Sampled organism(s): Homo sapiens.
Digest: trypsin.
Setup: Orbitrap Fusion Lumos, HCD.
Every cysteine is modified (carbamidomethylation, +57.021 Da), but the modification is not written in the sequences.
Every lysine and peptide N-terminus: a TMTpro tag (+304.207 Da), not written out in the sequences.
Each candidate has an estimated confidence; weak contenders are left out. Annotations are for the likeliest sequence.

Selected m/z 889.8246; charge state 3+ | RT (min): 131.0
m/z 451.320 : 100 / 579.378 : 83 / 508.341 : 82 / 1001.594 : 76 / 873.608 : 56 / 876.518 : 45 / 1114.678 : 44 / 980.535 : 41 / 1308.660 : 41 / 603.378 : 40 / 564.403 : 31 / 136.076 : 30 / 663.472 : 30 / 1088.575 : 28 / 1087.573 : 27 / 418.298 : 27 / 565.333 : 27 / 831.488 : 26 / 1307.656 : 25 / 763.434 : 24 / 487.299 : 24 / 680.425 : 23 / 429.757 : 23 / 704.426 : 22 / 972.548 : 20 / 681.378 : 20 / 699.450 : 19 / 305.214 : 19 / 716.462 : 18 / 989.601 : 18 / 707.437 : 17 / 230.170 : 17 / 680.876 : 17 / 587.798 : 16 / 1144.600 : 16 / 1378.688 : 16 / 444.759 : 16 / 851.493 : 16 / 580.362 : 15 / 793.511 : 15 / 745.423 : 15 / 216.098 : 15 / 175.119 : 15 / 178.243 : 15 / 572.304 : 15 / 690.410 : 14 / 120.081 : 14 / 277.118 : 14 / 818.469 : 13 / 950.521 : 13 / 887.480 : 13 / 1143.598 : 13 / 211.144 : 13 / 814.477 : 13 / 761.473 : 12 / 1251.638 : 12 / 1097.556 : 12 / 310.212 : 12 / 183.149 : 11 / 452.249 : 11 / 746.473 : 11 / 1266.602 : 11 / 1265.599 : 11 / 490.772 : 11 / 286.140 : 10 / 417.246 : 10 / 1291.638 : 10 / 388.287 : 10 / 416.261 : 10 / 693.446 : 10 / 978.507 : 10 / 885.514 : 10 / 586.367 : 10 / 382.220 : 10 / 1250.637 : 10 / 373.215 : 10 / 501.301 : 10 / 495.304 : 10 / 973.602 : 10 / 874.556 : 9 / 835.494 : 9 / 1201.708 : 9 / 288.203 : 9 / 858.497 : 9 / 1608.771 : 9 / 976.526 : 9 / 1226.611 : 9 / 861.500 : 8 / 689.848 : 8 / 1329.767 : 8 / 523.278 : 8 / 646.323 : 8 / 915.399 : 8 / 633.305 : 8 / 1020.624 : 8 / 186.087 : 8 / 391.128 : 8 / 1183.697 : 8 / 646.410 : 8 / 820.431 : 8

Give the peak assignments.
immonium F (120.081); immonium Y (136.076); whole tag (305.214); int(VPI) (310.212); y1 (451.320); y2 (564.403); b3 (603.378); y3 (663.472); b4 (704.426); b5 (851.493); y5 (873.608); b6 (980.535); b7 (1143.598); b7 M+1 (1144.600)

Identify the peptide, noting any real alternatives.
  ANITFEYM(ox)FEEVPIVIK (99%)

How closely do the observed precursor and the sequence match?
Error in ppm: -0.3 (calculated m/z 889.8248).

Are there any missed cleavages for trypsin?
There are none.

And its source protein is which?
Eukaryotic translation initiation factor 3 subunit H (EIF3H, O15372), residues 190 to 206.

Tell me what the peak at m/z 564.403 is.
m/z: 564.403 | Ion: y2 | Description: the last 2 residues (IK), charge 1+